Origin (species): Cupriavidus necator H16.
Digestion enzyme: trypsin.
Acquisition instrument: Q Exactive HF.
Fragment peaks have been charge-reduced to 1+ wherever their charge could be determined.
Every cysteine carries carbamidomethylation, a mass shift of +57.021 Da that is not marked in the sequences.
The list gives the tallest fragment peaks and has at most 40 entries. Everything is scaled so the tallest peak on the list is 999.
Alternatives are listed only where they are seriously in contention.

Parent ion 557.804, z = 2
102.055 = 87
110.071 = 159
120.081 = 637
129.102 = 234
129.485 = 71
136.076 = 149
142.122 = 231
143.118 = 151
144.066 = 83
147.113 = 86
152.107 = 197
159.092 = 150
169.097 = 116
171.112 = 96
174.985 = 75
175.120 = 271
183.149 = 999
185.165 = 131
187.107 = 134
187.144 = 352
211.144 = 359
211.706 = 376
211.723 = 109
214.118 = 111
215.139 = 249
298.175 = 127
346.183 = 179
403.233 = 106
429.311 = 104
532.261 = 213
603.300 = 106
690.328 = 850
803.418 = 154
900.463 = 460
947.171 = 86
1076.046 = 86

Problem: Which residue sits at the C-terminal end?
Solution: Arginine, written R.

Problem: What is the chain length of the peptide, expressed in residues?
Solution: It contains 11 residues.

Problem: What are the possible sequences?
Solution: LTPLSAWGGGR
ID confidence: high, 99%

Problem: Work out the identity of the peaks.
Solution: 175.120 y1, 346.183 y4, 532.261 y5, 603.300 y6, 690.328 y7, 803.418 y8, 900.463 y9, 215.139 b2, 187.144 a2, 298.175 int. PLS, 159.092 imm(W)

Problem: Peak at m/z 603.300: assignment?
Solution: At m/z 603.300: y6, corresponding to the last 6 residues (AWGGGR), charge 1+.